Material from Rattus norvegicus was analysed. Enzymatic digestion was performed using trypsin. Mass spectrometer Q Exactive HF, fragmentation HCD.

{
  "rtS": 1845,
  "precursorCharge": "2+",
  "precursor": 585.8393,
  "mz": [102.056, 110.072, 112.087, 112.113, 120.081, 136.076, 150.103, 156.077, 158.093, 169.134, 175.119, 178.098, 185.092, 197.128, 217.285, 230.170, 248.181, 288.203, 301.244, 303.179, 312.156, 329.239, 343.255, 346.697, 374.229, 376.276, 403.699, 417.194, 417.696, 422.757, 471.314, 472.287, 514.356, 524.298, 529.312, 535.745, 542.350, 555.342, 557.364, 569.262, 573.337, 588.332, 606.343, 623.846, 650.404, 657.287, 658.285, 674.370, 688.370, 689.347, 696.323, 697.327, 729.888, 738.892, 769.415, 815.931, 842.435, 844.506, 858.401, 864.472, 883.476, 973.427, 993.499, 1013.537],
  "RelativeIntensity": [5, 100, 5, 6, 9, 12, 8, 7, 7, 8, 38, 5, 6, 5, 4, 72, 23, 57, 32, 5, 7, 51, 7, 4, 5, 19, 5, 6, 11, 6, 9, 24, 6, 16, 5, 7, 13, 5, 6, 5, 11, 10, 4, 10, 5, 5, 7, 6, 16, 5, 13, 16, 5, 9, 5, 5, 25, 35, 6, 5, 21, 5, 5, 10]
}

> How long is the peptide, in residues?
Residues: 8.

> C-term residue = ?
Arginine, symbol R.

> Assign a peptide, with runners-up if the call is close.
[TMT6plex]-VPEVNDLR
Chance of being right: 0.95

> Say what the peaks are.
intact tag 230.170, y2 288.203, b1 329.239, y1 175.119, a1 301.244, y7 842.435, b6 883.476, y1-NH3 158.093, R-NH3 immonium 112.087, E immonium 102.056

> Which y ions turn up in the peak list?
y1, y2 and y7.

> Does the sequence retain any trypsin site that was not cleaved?
Missed cleavages: none.

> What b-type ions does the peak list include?
b1 and b6.